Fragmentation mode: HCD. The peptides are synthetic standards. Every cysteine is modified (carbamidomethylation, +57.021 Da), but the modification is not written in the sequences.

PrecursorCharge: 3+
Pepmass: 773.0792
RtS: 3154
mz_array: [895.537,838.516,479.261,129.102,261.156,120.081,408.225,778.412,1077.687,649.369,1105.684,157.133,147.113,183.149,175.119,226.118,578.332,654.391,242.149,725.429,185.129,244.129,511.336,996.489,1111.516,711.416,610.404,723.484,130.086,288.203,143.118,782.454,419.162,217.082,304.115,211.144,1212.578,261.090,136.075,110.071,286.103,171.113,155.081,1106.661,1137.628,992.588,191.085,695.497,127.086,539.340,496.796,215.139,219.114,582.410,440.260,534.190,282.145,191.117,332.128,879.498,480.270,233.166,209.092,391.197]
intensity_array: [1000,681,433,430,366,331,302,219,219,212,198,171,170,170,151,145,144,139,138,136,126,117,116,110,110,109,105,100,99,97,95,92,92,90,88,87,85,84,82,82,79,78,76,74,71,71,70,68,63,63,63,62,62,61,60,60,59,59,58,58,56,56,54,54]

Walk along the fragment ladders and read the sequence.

In neutral form, the 3+ precursor at m/z 773.0792 has a mass of 2316.216 Da.

With water plus a proton (19.018) as the starting point, the y ladder from the C-terminus reads:
y1 147.113: +128.095 = K
y2 261.156: +114.043 = N
y3 408.225: +147.069 = F
y4 479.261: +71.036 = A
y5 578.332: +99.071 = V
y6 649.369: +71.037 = A
y7 778.412: +129.043 = E
y9 996.489: +218.077 = perhaps A + M(+15.99), or M + S (order unknown)
y10 1111.516: +115.027 = D
MH+ - last y ion: 1205.71 = a gap, left open

b-ion ladder, read starting at the N-terminus, from a single proton (1.007):
b2 185.129: +184.122 = perhaps A + L/I (order unknown)
b3 242.149: +57.020 = G
b5 511.336: +269.187 = perhaps L/I + R (order unknown)
b6 610.404: +99.068 = V
b7 723.484: +113.080 = L/I
b8 838.516: +115.032 = D
b9 895.537: +57.021 = G
b10 992.588: +97.051 = P
b11 1105.684: +113.096 = L/I

Given the precursor mass, the b ion at 1105.684 and the y ion at 1111.516 break bonds that are 101.03 apart: T

Sequence with mass gaps: <184.122>G<269.187>VLDGPLTD<218.077>EAVAFNK. Mass does not tell L from I, so L stands for either.

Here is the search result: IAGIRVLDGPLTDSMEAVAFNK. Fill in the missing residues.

184.122 Da is IA, whose residues add up to 184.121.
269.187 Da is IR, whose residues add up to 269.185.
218.077 Da is SM, whose residues add up to 218.073.
Whole peptide: calculated 2316.215 Da, measured 2316.216.

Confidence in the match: 0.99
Identified fragments: 895.537 = b9 | 838.516 = b8 | 479.261 = y4 | 129.102 = y1-H2O | 261.156 = y2 | 120.081 = Imm-F | 408.225 = y3 | 778.412 = y7 | 649.369 = y6 | 1105.684 = b11 | 157.133 = a2 | 147.113 = y1 | 183.149 = internal-PL-CO | 578.332 = y5 | 242.149 = b3 | 185.129 = b2 | 244.129 = y2-NH3 | 511.336 = b5 | 996.489 = y9 | 1111.516 = y10 | 610.404 = b6 | 723.484 = b7 | 130.086 = y1-NH3 | 143.118 = internal-GI-CO | 419.162 = internal-SMEA | 217.082 = internal-TD | 304.115 = internal-TDS | 211.144 = internal-PL | 261.090 = internal-ME | 286.103 = internal-TDS-H2O | 171.113 = internal-GI | 155.081 = internal-GP | 992.588 = b10 | 695.497 = a7 | 127.086 = internal-GP-CO | 496.796 = b10++ | 215.139 = internal-LT | 219.114 = internal-AF | 582.410 = a6 | 191.117 = internal-AF-CO | 332.128 = internal-MEA | 391.197 = y3-NH3